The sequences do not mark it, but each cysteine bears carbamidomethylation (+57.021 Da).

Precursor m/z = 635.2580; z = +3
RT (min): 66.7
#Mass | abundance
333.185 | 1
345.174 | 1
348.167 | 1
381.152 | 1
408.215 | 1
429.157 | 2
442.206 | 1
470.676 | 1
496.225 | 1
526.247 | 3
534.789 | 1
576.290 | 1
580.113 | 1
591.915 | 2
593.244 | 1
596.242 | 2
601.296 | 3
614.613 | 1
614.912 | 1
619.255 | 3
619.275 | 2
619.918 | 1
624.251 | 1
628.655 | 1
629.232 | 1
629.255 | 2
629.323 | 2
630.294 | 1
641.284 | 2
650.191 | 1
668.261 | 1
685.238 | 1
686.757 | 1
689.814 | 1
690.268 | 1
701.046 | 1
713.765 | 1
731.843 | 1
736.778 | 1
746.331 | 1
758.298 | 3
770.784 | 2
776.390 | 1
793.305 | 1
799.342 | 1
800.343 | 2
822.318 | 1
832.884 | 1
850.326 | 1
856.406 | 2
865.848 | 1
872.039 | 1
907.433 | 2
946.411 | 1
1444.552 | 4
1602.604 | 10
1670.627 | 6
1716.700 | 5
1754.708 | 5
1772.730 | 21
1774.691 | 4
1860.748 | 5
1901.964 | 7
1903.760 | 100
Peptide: MGLSAPFDTFTGDYESK + a calcium ion in place of two protons (+37.947 Da) (site open) (0.90)
Neutral mass: 1902.752 Da
Fragment assignments: [(1903.760, "precursor"), (1772.730, "y16"), (1670.627, "b15"), (1754.708, "y16-H2O"), (1444.552, "y12"), (526.247, "y4"), (758.298, "y13²⁺"), (629.255, "precursor-H2O³⁺"), (442.206, "b5-H2O"), (799.342, "y7"), (793.305, "y14-NH3²⁺"), (946.411, "y8"), (624.251, "y5-NH3"), (345.174, "y3-H2O")]

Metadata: The proteins had been digested by trypsin.